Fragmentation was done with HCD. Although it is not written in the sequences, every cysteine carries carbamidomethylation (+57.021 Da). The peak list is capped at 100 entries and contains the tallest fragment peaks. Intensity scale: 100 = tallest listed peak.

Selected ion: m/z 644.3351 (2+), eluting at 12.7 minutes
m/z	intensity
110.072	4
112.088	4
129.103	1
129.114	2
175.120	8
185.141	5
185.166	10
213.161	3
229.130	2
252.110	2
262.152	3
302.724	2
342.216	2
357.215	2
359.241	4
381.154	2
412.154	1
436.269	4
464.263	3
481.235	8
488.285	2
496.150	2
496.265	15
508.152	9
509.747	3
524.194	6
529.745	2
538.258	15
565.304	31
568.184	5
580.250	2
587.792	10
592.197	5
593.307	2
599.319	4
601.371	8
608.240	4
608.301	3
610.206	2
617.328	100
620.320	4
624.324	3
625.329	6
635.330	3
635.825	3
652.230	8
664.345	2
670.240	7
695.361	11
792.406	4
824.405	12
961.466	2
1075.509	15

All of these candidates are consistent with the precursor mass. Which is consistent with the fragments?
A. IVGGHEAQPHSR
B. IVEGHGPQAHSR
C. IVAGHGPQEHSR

Option: A; peptide: IVGGHEAQPHSR. Ion types: b and y; matched: 17 for A, 8 for B and 6 for C.

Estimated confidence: high, 99%
Interpreted peaks:
  110.07 Imm-H
  112.09 Imm-R-NH3
  129.11 Imm-R
  175.12 y1
  185.17 a2
  213.16 b2
  252.11 internal-GGH
  262.15 y2
  381.15 internal-GGHE
  436.27 a5
  464.26 b5
  481.24 y8++
  496.27 y4
  509.75 y9++
  529.75 y10-NH3++
  538.26 y10++
  587.79 y11++
  593.31 b6
  624.32 y5
  635.33 prec-H2O++
  635.83 prec-NH3++
  664.35 b7
  695.36 y6
  792.41 b8
  824.41 y7
  961.47 y8
  1075.51 y10